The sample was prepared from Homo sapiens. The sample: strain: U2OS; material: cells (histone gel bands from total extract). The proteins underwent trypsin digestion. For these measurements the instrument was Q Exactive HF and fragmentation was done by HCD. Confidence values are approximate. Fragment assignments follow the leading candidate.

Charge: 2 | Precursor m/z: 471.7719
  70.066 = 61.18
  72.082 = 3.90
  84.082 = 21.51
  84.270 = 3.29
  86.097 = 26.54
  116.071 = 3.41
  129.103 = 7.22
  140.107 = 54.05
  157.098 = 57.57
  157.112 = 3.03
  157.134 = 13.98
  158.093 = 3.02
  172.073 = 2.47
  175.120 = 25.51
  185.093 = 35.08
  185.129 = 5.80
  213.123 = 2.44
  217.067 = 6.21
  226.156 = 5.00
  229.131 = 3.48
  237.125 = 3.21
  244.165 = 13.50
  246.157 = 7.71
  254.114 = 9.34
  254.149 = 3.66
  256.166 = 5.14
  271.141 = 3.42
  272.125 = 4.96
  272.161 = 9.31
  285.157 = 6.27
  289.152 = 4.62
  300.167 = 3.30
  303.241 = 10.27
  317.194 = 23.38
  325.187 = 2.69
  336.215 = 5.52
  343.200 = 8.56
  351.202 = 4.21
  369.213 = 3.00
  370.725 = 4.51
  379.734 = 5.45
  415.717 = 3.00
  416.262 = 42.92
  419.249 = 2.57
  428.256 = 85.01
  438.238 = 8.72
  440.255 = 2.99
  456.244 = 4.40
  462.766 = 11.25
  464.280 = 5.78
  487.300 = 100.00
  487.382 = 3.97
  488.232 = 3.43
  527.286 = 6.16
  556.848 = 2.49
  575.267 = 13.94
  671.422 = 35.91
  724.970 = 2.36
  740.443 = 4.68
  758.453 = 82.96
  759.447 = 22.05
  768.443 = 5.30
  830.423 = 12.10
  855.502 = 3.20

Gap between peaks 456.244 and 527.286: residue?
A residue mass of 71.037, that of alanine (A), matches the observed gap of 71.042.

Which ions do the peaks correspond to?
175.120 y1, 246.157 y2, 317.194 y3, 416.262 y4, 487.300 y5, 671.422 y6, 336.215 y6^2, 758.453 y7, 379.734 y7^2, 855.502 y8, 428.256 y8^2, 185.093 b2, 272.125 b3, 456.244 b4, 527.286 b5, 158.093 y1-17, 229.131 y2-17, 300.167 y3-17, 740.443 y7-18, 370.725 y7-18^2, 419.249 y8-18^2, 254.114 b3-18, 438.238 b4-18, 157.098 a2, 462.766 precursor-18^2, 244.165 internal SK(prop)-28, 254.149 internal SK(prop)-18, 256.166 internal K(prop)A, 272.161 internal SK(prop), 325.187 internal SK(prop)A-18, 343.200 internal SK(prop)A, 351.202 internal PSK(prop)-18, 369.213 internal PSK(prop), 70.066 Imm-P, 72.082 Imm-V

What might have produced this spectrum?
* SPSK(prop)AVAAR	90%

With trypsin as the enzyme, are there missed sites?
Count: 0.

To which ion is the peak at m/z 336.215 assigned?
Peak m/z 336.215 -> y6^2: the last 6 residues (KAVAAR), charge 2+.

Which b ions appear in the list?
b2, b3, b4 and b5.

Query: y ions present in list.
y1, y2, y3, y4, y5, y6, y7 and y8.